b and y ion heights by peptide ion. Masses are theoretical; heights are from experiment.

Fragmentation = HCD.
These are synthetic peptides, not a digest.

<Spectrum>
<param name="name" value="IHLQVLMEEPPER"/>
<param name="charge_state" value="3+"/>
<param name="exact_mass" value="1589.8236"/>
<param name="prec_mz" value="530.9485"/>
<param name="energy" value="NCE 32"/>
<x>175.119 249.637 251.150 296.184 304.162 352.726 364.234 401.214 492.293 498.267 591.361 627.310 704.445 756.352 835.486 887.393 964.528</x>
<h>11 30 12 1 2 2 10 21 20 100 45 16 27 22 7 15 5</h>
<label>"y1+" "y4++" "b2+" "b5++" "y2+" "b6++" "b3+" "y3+" "b4+" "y4+" "b5+" "y5+" "b6+" "y6+" "b7+" "y7+" "b8+"</label>
</Spectrum>

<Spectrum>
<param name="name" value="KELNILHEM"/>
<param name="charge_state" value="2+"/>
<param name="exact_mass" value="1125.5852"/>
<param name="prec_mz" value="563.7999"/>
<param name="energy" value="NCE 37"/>
<x>150.058 258.145 279.101 356.224 371.229 416.160 424.753 485.272 489.274 529.244 598.356 642.328 711.440 756.371 848.499 869.455 998.498</x>
<h>24 10 6 1 14 100 14 7 6 23 27 8 45 10 11 14 10</h>
<label>"y1+" "b2+" "y2+" "b6++" "b3+" "y3+" "b7++" "b4+" "b8++" "y4+" "b5+" "y5+" "b6+" "y6+" "b7+" "y7+" "y8+"</label>
</Spectrum>

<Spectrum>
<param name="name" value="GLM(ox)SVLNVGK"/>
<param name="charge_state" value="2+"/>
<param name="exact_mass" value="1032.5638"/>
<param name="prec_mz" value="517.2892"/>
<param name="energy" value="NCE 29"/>
<x>147.113 171.113 204.134 303.203 318.148 405.180 417.246 432.236 488.778 504.249 530.330 629.398 716.430 830.444 863.466</x>
<h>7 36 27 18 24 5 28 36 5 2 68 26 100 2 46</h>
<label>"y1+" "b2+" "y2+" "y3+" "b3+" "b4+" "y4+" "y8++" "y9++" "b5+" "y5+" "y6+" "y7+" "b8+" "y8+"</label>
</Spectrum>

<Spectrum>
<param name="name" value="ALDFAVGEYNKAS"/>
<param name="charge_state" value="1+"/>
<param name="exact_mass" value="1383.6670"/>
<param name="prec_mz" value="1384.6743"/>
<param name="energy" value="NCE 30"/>
<x>185.128 300.155 305.182 419.225 447.224 518.261 582.288 617.329 674.351 711.331 768.352 803.393 867.421 938.458 966.457 1080.500 1085.526 1200.553 1208.595 1279.632</x>
<h>8 56 32 59 41 100 51 42 34 15 92 51 52 24 18 9 36 14 8 70</h>
<label>"b2+" "b3+" "y3+" "y4+" "b4+" "b5+" "y5+" "b6+" "b7+" "y6+" "y7+" "b8+" "y8+" "y9+" "b9+" "b10+" "y10+" "y11+" "b11+" "b12+"</label>
</Spectrum>

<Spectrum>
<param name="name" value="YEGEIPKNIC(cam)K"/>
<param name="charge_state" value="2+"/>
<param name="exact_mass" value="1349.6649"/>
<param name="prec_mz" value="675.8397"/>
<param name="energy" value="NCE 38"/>
<x>147.113 293.113 307.143 350.135 380.213 420.228 436.755 479.177 534.270 594.308 662.365 759.418 872.502 931.452 1058.566 1187.609</x>
<h>10 55 36 31 9 10 1 15 28 3 10 100 10 2 14 2</h>
<label>"y1+" "b2+" "y2+" "b3+" "y6++" "y3+" "y7++" "b4+" "y4+" "y10++" "y5+" "y6+" "y7+" "b8+" "y9+" "y10+"</label>
</Spectrum>

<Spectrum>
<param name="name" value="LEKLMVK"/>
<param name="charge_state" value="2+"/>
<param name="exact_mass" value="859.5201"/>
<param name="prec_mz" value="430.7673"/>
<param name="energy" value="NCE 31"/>
<x>147.113 243.134 246.181 309.704 371.229 374.225 377.222 484.313 490.306 615.353 618.401 714.422 747.443</x>
<h>49 32 24 9 11 9 33 12 46 13 100 8 71</h>
<label>"y1+" "b2+" "y2+" "y5++" "b3+" "y6++" "y3+" "b4+" "y4+" "b5+" "y5+" "b6+" "y6+"</label>
</Spectrum>

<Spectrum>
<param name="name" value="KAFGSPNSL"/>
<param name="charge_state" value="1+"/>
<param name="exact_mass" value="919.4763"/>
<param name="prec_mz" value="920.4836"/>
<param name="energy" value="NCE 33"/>
<x>200.139 219.134 333.177 347.208 404.229 430.230 491.261 517.262 588.314 702.357 721.352 789.389 792.389</x>
<h>3 3 6 10 10 100 74 19 4 12 16 14 8</h>
<label>"b2+" "y2+" "y3+" "b3+" "b4+" "y4+" "b5+" "y5+" "b6+" "b7+" "y7+" "b8+" "y8+"</label>
</Spectrum>

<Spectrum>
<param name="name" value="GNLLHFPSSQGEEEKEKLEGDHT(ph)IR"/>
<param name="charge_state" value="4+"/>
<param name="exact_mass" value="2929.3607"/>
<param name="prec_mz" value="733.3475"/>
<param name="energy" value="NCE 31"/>
<x>172.072 175.119 285.156 288.203 303.642 389.666 469.233 535.299 606.276 617.282 634.307 639.298 682.367 703.345 718.355 750.341 767.867 778.324 799.364 821.391 845.050 866.452 925.420 953.484 955.966 1012.508 1020.451 1032.965 1077.029 1125.008 1198.542 1267.607</x>
<h>71 55 58 74 13 9 11 53 20 23 22 15 100 13 49 41 10 20 15 14 24 23 56 22 16 13 12 13 48 26 13 13</h>
<label>"b2+" "y1+" "b3+" "y2+" "y4++" "y6++" "y11+++" "b5+" "y4+" "y15+++" "b12++" "y10++" "b6+" "y11++" "b19+++" "y19+++" "y12++" "y6+" "y20+++" "b22+++" "y21+++" "b8+" "y15++" "b9+" "b17++" "b18++" "y8+" "y17++" "b19++" "y19++" "y20++" "b12+"</label>
</Spectrum>

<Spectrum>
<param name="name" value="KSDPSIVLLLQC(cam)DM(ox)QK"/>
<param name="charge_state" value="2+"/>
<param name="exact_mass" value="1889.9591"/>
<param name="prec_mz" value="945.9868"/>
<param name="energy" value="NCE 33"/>
<x>147.113 216.134 275.171 331.161 422.207 428.214 515.246 537.234 628.330 697.264 727.398 780.910 825.323 840.483 938.407 953.567 1051.491 1066.651 1164.575 1194.709 1263.644 1376.728 1560.812</x>
<h>7 7 8 100 19 3 7 11 28 24 27 2 18 23 31 20 23 10 19 5 14 3 5</h>
<label>"y1+" "b2+" "y2+" "b3+" "y3+" "b4+" "b5+" "y4+" "b6+" "y5+" "b7+" "y13++" "y6+" "b8+" "y7+" "b9+" "y8+" "b10+" "y9+" "b11+" "y10+" "y11+" "y13+"</label>
</Spectrum>